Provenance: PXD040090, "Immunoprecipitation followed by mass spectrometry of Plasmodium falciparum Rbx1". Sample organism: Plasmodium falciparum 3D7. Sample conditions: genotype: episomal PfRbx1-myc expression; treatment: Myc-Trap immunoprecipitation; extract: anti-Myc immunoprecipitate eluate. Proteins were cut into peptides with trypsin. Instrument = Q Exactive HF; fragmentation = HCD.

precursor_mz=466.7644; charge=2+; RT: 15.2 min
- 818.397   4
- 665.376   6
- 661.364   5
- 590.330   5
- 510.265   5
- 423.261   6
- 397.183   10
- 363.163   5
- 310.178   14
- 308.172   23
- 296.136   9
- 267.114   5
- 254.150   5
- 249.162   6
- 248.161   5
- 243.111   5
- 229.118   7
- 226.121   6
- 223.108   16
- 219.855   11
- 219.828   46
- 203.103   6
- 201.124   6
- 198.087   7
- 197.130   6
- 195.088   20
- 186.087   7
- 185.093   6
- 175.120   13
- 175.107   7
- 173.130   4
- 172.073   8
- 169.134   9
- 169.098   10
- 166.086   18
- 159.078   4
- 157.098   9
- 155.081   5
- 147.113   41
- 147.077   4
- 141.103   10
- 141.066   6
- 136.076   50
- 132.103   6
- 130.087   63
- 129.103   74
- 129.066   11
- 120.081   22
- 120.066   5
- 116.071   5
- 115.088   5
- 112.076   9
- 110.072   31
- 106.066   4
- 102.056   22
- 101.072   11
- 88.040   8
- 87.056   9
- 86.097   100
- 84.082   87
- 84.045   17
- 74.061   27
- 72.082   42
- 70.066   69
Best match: TTGHIIYK 95%
PTMs: none
Formula: C43H69N11O12
Calculated mass: 931.5127 Da
Mass error: +1.6 ppm
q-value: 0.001
Protein match: Elongation factor 1-alpha (PF3D7_1357000, Q8I0P6)
Position in protein: 23-30
Protein's organism: Plasmodium falciparum
Precursor neutral mass: 931.514 Da
Specificity: one end was not made by the enzyme
Order taken from the database: G3-H4
Peak identities:
- L/I immonium, 86.097
- K-NH3 immonium, 84.082
- y1-H2O, 129.103
- y1-NH3, 130.087
- Y immonium, 136.076
- y1, 147.113
- H immonium, 110.072
- a1, 74.061
- internal-GHI, 308.172
- y2, 310.178
- b4, 397.183
- internal-TGH, 296.136
- a2, 175.107
- y3, 423.261
- b2-H2O, 185.093
- b2, 203.103
- b5, 510.265